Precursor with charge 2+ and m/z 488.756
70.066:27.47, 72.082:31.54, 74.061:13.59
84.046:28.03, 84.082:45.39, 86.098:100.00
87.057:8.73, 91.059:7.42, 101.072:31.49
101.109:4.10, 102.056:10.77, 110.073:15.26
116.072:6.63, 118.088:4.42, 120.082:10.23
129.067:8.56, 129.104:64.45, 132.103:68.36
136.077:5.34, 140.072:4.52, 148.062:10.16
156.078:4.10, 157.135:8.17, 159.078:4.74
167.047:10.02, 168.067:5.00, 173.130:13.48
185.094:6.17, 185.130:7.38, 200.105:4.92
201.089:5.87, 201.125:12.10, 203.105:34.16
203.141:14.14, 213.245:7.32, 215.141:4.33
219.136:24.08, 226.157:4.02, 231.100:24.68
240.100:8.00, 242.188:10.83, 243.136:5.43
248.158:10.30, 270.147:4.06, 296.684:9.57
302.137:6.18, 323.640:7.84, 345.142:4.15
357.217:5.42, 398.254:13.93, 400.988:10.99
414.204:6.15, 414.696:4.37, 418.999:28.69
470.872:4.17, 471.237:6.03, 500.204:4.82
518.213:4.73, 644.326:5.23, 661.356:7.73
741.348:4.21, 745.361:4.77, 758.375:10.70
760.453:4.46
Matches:
1) KLDETGNSL, very strong, 99%
Elemental formula: C40H69N11O17
Theoretical neutral mass: 975.4873 Da
Share of listed intensity explained: 41%
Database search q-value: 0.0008
Protein match: DNA topoisomerase 2-alpha (TOP2A, P11388)
Position in protein: 278-286
Observed mass: 975.497 Da
Order taken from the database: K1-L2, E4-G6
Matched peaks: 74.061 [immonium T]; 84.046 [immonium E-H2O]; 84.082 [immonium K-NH3]; 86.098 [immonium L/I]; 87.057 [immonium N]; 101.109 [a1+]; 102.056 [immonium E]; 132.103 [y1+]; 201.125 [y2-H2O+]; 219.136 [y2+]; 242.188 [b2+]; 357.217 [b3+]; 414.204 [b8-H2O++]; 414.696 [b8-NH3++]; 644.326 [b6+]; 741.348 [b7-NH3+]; 758.375 [b7+]

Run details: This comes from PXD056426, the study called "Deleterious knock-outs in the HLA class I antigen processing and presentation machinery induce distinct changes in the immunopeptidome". The sample comes from Homo sapiens. Sample details: strain: HAP1; material: cultured cells; extract: HLA class I immunopeptides (W6/32 immunoprecipitation). The peptides went into the measurement without being digested by a protease. The instrument in this experiment was Q Exactive HF; ions were fragmented by HCD.